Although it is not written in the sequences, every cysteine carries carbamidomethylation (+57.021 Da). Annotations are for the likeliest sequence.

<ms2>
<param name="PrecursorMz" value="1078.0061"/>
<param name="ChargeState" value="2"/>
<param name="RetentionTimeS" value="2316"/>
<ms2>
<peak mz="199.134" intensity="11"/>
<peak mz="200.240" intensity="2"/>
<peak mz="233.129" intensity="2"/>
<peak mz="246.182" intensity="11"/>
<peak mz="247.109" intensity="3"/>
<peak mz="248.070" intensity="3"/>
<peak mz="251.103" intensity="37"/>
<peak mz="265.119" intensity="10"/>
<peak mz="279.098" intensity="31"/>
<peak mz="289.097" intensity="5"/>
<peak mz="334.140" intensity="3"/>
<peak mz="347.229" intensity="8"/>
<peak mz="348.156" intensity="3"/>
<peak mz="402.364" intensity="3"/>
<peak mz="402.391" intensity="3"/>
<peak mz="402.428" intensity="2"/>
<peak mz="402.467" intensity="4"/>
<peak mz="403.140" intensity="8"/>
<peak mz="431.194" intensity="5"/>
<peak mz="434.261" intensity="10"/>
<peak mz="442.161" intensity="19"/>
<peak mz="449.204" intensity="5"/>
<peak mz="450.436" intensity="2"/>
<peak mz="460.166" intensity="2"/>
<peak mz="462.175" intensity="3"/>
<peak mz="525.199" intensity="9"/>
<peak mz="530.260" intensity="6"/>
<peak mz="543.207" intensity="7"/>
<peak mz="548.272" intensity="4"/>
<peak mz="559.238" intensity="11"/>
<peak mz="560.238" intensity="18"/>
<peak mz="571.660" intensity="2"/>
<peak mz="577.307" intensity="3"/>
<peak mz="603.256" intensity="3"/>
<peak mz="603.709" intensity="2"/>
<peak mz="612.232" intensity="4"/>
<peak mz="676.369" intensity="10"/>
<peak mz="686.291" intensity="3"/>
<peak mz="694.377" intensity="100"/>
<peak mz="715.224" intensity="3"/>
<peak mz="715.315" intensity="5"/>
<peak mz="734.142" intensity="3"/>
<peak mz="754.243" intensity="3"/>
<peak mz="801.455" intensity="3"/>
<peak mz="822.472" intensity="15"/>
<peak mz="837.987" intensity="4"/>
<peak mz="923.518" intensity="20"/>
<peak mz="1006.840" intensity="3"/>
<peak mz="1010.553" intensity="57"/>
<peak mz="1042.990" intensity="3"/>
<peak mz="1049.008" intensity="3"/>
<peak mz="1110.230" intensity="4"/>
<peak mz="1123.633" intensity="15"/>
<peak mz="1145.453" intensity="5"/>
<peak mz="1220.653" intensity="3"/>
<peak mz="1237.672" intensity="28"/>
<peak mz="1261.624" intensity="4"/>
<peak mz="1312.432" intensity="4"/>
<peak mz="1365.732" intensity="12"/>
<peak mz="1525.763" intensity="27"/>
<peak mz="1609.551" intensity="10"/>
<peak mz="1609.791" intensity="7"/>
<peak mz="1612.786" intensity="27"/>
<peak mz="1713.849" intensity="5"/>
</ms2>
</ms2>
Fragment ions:
y(2) +VK 246.182
y(3) +T 347.229
y(4) +S 434.261
y(6) +PY 694.377
y(7) +K 822.472
y(8) +T 923.518
y(9) +S 1010.553
y(10) +L 1123.633
y(11) +N 1237.672
y(12) +Q 1365.732
y(13) +C 1525.763
y(14) +S 1612.786
y(15) +T 1713.849
b(2) +DY 279.098
b(3) +Y 442.161
b(4) +T 543.207
b(9) 1145.453
y(6)-H2O 676.369
y(11)-NH3 1220.653
b(4)-H2O 525.199
b(5)-H2O 612.232
a(2) 251.103
internal YT-H2O 247.109
internal SC 248.070
internal YT 265.119
internal CQ 289.097
internal PYS 348.156
internal CQN 403.140
internal PYST 449.204
internal PYSTV 548.272
Likeliest peptide: DYYTSCQNLSTKPYSTVK
Confidence: 0.99
Chemical formula: C94H143N23O33S
Calculated monoisotopic mass: 2153.9939 Da
Share of listed intensity explained: 77%
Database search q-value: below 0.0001
Order not shown by the fragments: D1-Y2, P13-Y14, V17-K18

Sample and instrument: The sample was obtained from Schistosoma mansoni. Experimental condition: material: esophageal fragment; time: adult, 45 days after mouse infection. Digestion: trypsin.